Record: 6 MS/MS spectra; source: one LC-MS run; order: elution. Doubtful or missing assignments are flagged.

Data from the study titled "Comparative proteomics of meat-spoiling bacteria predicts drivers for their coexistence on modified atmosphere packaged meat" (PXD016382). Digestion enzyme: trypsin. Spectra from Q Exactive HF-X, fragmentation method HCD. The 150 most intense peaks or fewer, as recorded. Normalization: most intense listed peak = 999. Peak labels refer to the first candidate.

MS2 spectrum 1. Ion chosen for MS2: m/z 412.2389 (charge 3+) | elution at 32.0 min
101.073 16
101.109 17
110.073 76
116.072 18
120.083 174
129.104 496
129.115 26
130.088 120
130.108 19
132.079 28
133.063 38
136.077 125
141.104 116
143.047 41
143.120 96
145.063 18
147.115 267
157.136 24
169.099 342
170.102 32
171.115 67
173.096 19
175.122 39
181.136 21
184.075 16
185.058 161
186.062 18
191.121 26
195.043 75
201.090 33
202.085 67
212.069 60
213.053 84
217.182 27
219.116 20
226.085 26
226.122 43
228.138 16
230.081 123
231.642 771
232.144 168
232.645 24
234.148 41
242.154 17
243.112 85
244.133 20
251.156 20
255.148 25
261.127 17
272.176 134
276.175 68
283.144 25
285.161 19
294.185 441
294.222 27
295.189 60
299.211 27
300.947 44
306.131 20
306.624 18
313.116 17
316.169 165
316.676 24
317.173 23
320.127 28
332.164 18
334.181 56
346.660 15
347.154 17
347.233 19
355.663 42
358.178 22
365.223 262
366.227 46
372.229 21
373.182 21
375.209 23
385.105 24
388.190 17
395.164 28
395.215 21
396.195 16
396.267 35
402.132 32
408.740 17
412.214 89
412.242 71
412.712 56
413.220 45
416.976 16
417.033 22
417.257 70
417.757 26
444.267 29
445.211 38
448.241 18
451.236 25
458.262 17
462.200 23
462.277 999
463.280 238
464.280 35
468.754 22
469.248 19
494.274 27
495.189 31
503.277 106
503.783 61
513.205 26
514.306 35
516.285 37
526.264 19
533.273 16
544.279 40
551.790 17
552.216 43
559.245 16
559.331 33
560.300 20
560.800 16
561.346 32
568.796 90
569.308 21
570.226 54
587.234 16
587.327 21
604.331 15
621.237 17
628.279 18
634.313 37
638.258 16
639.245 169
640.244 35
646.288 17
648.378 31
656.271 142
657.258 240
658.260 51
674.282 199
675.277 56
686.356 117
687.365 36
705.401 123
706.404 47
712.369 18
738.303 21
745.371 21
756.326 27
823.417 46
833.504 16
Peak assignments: y1 +K (147.115); y2 +S (234.148); y3 +L (347.233); b3 +KVA (299.211); b4 +P (396.267); b5 +Y (559.331); y1-H2O (129.104); y1-NH3 (130.088); b3-H2O++ (141.104); a1 (101.109); Imm-Q (101.073); Imm-Y (136.077); y1-H2O M+1 (130.108)
Candidates: {"KVAPYAQELSK selected as M+1": "low, 55%", "another sequence or form": "low, 45%"}

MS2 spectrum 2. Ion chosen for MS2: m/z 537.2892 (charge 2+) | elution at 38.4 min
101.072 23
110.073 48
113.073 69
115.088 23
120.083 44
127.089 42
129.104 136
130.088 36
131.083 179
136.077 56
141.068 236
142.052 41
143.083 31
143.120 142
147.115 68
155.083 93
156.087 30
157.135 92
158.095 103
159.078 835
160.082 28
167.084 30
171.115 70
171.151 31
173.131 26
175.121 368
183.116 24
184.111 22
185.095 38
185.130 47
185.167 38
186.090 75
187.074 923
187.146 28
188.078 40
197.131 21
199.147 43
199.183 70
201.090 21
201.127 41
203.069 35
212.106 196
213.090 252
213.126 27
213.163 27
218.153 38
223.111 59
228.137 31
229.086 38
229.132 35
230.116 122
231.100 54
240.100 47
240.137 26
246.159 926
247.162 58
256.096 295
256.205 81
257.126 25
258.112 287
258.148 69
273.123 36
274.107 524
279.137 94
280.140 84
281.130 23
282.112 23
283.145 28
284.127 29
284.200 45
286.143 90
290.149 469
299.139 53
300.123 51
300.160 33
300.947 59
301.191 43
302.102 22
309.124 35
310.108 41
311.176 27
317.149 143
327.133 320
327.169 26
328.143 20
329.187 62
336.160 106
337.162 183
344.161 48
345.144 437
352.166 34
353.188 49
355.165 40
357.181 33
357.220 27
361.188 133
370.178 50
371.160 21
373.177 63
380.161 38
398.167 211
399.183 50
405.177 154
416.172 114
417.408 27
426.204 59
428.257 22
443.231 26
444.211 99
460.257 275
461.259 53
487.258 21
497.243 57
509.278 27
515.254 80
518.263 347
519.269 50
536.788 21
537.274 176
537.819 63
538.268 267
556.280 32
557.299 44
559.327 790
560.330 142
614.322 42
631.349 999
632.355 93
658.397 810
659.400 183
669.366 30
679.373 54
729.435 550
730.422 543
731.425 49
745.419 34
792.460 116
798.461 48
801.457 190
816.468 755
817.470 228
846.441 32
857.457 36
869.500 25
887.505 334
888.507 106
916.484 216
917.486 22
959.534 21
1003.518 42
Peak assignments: y1 +R (175.121); y2 +A (246.159); y3 +D (361.188); y4 +V (460.257); y5 +V (559.327); y6 +V (658.397); y7 +A (729.435); y8 +S (816.468); y9 +A (887.505); b2 +N(+0.98)A (187.074); b3 +A (258.112); b4 +S (345.144); b6 +AV (515.254); b7 +V (614.322); y1-NH3 (158.095); y2-NH3 (229.132); y3-NH3 (344.161); y4-NH3 (443.231); y8-H2O (798.461); y9-H2O (869.500); b3-H2O (240.100); b4-H2O (327.133); b6-H2O (497.243); a2 (159.078); a3 (230.116); a4 (317.149); a6 (487.258); int. AA-CO (115.088); int. AA (143.083); int. AV-CO (143.120); int. AV (171.115); int. VV-CO (171.151); int. VV (199.147); int. SAV-H2O (240.137); int. SAV (258.148); int. VDA (286.143); int. ASAV (329.187); int. SAVV (357.220); a2 M+1 (160.082); b2 M+1 (188.078); y2 M+1 (247.162); y4 M+1 (461.259); y5 M+1 (560.330); y6 M+1 (659.400); y8 M+1 (817.470); y9 M+1 (888.507)
Candidates: {"N(+0.98)AASAVVVDAR": "high, 99%"}
Error: +11.7 ppm; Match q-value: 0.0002

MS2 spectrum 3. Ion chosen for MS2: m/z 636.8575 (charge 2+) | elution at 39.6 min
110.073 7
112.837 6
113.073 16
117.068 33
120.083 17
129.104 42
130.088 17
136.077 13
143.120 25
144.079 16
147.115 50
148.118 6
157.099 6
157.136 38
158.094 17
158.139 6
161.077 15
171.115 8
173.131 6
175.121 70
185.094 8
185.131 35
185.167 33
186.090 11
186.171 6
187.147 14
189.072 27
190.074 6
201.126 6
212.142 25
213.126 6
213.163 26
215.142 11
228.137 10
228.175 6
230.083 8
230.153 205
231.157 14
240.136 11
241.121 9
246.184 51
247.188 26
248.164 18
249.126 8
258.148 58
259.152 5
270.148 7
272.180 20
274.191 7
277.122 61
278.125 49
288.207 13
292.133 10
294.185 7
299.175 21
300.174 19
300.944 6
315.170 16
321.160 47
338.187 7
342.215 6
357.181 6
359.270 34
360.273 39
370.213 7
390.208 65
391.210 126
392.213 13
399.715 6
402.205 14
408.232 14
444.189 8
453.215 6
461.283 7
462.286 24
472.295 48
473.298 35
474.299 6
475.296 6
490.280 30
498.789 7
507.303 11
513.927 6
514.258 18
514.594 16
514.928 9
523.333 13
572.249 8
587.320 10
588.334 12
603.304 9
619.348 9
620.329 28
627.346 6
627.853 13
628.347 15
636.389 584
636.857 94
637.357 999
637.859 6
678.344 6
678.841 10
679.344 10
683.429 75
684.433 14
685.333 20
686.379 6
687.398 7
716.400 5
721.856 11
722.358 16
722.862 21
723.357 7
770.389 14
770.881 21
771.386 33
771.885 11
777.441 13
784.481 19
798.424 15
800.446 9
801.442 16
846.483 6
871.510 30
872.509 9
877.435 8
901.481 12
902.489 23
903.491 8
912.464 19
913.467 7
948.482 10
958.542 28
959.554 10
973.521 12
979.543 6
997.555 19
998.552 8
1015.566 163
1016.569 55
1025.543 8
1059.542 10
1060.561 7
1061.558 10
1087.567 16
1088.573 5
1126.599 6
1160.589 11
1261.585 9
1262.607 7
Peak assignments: y1 +K (147.115); y2 +T (248.164); y4 +NL (475.296); b3 +RD(+57.02)D (444.189); b4 +Q (572.249); b5 +I (685.333); b6 +I (798.424); b6++ (399.715); b7 +N (912.464); b8 +L (1025.543); b9 +T (1126.599); y1-H2O (129.104); y1-NH3 (130.088); y2-H2O (230.153); a8 (997.555); precursor-H2O++ (627.853); precursor-NH3++ (628.347); precursor++ (636.857); y1 M+1 (148.118); y2-H2O M+1 (231.157); b7 M+1 (913.467); a8 M+1 (998.552)
Candidates: {"RD(+57.02)DQIINLTK": "very low, 25%", "RDD(+57.02)QIINLTK": "very low, 25%", "(+57.02)-RDDQIINLTK": "very low, 20%", "another sequence or form": "very low, 30%"}
The site of the modification is ambiguous.

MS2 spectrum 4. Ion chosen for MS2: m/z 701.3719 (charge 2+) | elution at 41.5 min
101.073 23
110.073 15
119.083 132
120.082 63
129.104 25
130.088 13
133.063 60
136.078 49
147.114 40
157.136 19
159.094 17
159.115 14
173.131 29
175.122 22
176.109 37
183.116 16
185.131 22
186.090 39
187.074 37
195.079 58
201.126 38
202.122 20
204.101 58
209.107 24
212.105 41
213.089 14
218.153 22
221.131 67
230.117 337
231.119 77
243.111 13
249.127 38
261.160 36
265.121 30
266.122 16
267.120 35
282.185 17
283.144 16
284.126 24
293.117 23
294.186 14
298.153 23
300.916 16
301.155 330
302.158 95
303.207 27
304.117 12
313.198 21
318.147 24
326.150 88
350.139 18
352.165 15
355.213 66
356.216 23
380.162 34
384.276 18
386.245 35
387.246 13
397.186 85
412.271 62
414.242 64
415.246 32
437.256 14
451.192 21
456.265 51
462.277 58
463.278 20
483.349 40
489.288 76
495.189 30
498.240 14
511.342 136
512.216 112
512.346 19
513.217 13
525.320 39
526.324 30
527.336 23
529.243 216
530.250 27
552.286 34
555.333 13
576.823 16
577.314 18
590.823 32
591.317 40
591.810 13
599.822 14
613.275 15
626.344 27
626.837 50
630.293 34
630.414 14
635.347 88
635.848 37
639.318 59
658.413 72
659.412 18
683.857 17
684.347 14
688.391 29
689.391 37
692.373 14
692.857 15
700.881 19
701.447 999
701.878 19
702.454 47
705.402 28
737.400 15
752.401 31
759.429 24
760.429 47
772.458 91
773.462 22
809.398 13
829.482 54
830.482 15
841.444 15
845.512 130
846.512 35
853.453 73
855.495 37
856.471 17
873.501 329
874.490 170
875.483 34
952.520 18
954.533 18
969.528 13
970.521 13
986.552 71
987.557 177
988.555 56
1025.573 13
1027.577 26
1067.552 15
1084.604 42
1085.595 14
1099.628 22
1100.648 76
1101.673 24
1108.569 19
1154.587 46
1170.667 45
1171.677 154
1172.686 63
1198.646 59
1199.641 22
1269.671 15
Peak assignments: y1 +N (133.063); y2 +A (204.101); y3 +N (318.147); y6 +PGG (529.243); y7 +T (630.293); b4 (412.271); b5 +V (511.342); b6 +F (658.413); b7 +N (772.458); b8 +T (873.501); b8++ (437.256); b10 +PG (1027.577); b11 +G (1084.604); b12 +N (1198.646); b12++ (599.822); b13++ +A (635.347); y2-H2O (186.090); y2-NH3 (187.074); y6-NH3 (512.216); b8-H2O (855.495); b8-NH3 (856.471); b12-H2O++ (590.823); b12-NH3++ (591.317); b13-H2O++ (626.344); b13-NH3++ (626.837); a4 (384.276); a5 (483.349); a6 (630.414); a8 (845.512); precursor-H2O++ (692.373); precursor-NH3++ (692.857); int. PGG (212.105); int. GNA (243.111); int. PGGN (326.150); int. PGGNA (397.186); Imm-F (120.082); b5 M+1 (512.346); y6-NH3 M+1 (513.217); y6 M+1 (530.250); b13++ M+1 (635.848); b6 M+1 (659.412); b7 M+1 (773.462); a8 M+1 (846.512); b12 M+1 (1199.641)
Candidates: {"RGVVVFNTPGGNAN": "high, 99%"}
Error: +9.4 ppm; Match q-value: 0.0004; Specificity: one end was not made by the enzyme

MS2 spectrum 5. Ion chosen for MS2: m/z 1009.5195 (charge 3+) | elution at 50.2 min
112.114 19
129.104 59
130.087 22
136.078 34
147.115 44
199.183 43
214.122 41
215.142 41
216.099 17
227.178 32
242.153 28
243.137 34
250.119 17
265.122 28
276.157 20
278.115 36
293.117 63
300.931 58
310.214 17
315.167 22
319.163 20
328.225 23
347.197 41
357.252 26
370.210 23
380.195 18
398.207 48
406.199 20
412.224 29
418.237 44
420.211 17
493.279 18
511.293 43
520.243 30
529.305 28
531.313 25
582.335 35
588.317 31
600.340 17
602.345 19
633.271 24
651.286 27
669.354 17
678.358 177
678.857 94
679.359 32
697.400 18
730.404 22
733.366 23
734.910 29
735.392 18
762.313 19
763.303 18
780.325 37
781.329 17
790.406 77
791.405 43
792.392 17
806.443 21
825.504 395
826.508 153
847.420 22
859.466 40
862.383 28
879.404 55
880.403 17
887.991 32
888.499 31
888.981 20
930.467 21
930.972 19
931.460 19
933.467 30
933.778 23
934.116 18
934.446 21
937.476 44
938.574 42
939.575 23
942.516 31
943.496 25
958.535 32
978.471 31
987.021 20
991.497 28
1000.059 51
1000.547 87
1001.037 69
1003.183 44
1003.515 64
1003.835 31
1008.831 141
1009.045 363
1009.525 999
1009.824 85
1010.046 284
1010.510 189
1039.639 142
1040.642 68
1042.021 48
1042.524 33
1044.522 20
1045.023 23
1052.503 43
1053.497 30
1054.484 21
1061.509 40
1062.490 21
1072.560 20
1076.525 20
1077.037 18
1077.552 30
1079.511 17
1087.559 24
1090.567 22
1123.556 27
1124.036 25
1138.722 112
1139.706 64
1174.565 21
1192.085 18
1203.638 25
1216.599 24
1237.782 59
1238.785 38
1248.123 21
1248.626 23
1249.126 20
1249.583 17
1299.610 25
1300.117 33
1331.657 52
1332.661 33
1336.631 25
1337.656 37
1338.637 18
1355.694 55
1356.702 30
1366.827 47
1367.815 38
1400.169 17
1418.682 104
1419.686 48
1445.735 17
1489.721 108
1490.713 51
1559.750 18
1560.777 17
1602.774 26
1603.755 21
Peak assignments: y1 +K (147.115); y3 +GD (319.163); y4 +T (420.211); y8 (790.406); y9 +F (937.476); y10 +D (1052.503); y13 +GN(+0.98)I (1337.656); y14++ +K (733.366); y16++ +LD (847.420); y19++ +PYE (1042.021); y20++ +Y (1123.556); y21++ +H (1192.085); y23++ +TN (1299.610); b2 +LL (227.178); b3 +T (328.225); b8 (942.516); b11 +PYE (1331.657); b13 +LD (1559.750); b16++ +KGN(+0.98) (930.467); b17++ +I (987.021); b18++ +D (1044.522); y1-H2O (129.104); y1-NH3 (130.087); b3-H2O (310.214); a2 (199.183); Imm-Y (136.078); y8 M+1 (791.405); b16++ M+1 (930.972); y19++ M+1 (1042.524); b18++ M+1 (1045.023); y10 M+1 (1053.497); y23++ M+1 (1300.117); b11 M+1 (1332.661)
Candidates: {"LLTVTNHYPYELDKGN(+0.98)IDFPATTTGDK selected as M+2": "fairly high, 90%"}
Source protein: LTA synthase family protein (C122C_0978, A0A9Q3SXR4)

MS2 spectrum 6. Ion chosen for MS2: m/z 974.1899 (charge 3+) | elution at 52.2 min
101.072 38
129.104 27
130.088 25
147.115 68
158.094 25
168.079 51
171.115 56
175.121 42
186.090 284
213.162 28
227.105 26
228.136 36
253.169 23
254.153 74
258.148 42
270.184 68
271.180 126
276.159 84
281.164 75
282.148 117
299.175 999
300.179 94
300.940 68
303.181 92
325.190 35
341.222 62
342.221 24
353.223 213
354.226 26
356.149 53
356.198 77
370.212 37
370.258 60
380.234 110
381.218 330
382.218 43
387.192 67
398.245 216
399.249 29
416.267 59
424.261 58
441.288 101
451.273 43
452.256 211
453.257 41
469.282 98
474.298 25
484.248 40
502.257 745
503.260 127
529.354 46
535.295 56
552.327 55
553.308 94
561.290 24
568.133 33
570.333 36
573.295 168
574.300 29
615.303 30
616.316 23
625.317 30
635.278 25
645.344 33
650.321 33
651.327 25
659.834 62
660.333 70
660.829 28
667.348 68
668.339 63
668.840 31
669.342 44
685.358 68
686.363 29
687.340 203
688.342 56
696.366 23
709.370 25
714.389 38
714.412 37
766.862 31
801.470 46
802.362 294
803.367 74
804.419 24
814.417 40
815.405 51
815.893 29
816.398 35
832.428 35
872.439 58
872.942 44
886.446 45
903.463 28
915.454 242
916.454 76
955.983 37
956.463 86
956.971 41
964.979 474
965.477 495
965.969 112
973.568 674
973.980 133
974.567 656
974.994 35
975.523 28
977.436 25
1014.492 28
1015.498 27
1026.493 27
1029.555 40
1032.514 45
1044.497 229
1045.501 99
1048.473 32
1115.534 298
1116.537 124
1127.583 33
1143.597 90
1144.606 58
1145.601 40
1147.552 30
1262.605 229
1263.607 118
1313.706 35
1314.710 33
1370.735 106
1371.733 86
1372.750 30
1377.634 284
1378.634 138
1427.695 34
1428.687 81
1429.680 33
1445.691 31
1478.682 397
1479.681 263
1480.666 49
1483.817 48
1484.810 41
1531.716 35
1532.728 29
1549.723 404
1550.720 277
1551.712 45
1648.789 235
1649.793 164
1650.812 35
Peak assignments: y1 +R (175.121); y2 +Q (303.181); y3 +I (416.267); y4 +L (529.354); y8 (801.470); y10 +NN (1029.555); y11 +N (1143.597); y13 +GI (1313.706); y14 +G (1370.735); y15 +I (1483.817); b2 +EP (227.105); b11++ (561.290); b13++ +GA (625.317); y1-NH3 (158.094); b6-H2O (645.344); b13-H2O++ (616.316); b14-H2O++ (659.834); b15-H2O++ (709.370); Imm-Q (101.072); b14-H2O++ M+1 (660.333); y11 M+1 (1144.606); y11 M+2 (1145.601); y13 M+1 (1314.710); y14 M+1 (1371.733); y15 M+1 (1484.810)
Candidates: {"EPHSVIGSSNLGASVIGGINNNSGGALIQR selected as M+2": "fairly high, 85%", "another sequence or form": "very low, 15%"}
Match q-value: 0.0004